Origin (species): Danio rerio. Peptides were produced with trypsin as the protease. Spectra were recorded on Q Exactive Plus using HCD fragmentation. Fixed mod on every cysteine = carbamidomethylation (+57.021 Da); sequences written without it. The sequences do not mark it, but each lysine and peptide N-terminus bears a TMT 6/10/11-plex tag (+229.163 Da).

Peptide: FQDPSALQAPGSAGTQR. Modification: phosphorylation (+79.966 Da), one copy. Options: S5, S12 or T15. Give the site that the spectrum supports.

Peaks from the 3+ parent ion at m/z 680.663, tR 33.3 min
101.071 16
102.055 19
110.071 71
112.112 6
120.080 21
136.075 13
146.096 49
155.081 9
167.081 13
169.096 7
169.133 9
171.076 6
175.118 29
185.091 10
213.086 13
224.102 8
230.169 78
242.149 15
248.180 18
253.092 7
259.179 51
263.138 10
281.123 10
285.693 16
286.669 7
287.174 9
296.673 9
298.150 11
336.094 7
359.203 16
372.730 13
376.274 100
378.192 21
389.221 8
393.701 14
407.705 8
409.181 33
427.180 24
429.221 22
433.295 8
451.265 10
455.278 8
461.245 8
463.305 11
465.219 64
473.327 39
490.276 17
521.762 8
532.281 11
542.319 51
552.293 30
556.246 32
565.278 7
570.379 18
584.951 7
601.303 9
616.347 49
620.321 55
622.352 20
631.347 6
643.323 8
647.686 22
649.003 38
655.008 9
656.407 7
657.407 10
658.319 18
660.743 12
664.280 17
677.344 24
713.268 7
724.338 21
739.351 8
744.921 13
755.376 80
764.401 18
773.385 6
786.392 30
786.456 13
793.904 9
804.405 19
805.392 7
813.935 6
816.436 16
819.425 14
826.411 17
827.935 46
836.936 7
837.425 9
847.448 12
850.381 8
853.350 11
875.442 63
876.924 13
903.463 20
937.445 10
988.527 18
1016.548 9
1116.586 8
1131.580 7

The site is S12: FQDPSALQAPGS(ph)AGTQR. Putting the modification on S12 matches y(4)+ at 461.245 and y(5)+ at 532.281; putting it on T15 does not. Looking at y(8)++ at 427.180, b(5)+ at 804.405 and b(6)+ at 875.442, the match is with S12, not with S5.

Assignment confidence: secure, 99%
Annotation:
101.071,imm. Q
120.080,imm. F
175.118,y(1)+
230.169,tag ion
378.192,y(8)-H3PO4++
427.180,y(8)++
461.245,y(4)+
532.281,y(5)+
601.303,y(6)-H3PO4+
620.321,b(3)+
658.319,y(7)-H3PO4+
755.376,y(8)-H3PO4+
786.392,b(5)-H2O+
804.405,b(5)+
826.411,y(9)-H3PO4+
847.448,a(6)+
853.350,y(8)+
875.442,b(6)+
988.527,b(7)+
1116.586,b(8)+